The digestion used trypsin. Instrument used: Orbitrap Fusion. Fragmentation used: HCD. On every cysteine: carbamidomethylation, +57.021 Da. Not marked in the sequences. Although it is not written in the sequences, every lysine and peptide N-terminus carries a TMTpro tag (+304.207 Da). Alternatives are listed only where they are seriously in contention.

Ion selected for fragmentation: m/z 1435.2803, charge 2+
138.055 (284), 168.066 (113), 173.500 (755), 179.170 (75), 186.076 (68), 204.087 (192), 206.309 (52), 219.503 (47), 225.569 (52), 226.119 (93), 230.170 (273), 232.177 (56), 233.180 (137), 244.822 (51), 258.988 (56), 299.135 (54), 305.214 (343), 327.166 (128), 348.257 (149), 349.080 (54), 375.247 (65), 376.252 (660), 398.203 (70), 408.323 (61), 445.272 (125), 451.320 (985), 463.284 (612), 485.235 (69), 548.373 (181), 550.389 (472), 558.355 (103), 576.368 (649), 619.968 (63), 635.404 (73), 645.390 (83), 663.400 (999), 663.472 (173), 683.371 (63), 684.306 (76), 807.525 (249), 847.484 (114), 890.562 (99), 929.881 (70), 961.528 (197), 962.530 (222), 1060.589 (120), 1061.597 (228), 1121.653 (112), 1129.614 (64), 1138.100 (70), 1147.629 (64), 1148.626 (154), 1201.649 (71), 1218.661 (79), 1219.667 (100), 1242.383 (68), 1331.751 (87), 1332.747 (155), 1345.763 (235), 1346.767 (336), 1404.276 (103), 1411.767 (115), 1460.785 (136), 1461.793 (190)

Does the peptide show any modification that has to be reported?
Yes, specifically oxidation on M17.

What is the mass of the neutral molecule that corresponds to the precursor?
2868.546 Da. Working: subtract the proton mass 1.00728 from the m/z, then multiply by 2.

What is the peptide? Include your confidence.
#1 ASISPSNVSALEPQTEM[Oxidation]GSIVK 99%

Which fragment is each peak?
mz,ion
226.119,PQ internal
299.135,PSN internal
305.214,intact tag
327.166,PQT internal
348.257,a1
376.252,b1
398.203,PSNV internal
445.272,b2-H2O
451.320,y1
463.284,b2
485.235,PSNVS internal
548.373,a3
550.389,y2
558.355,b3-H2O
576.368,b3
635.404,a4
645.390,b4-H2O
663.400,b4
663.472,y3
807.525,y5
847.484,b6
890.562,y6-CH4SO
961.528,b7
962.530,b7 iso1
1060.589,b8
1129.614,b9-H2O
1147.629,b9
1201.649,b10-NH3
1218.661,b10
1219.667,b10 iso1
1331.751,b11
1345.763,y10-CH4SO
1346.767,y10-CH4SO iso1
1460.785,b12
1461.793,b12 iso1

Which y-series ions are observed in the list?
y1, y2, y3 and y5.

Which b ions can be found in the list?
b1, b2, b3, b4, b6, b7, b8, b9, b10, b11 and b12.

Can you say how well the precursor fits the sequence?
The expected m/z is 1435.2773, making the error +2.1 ppm.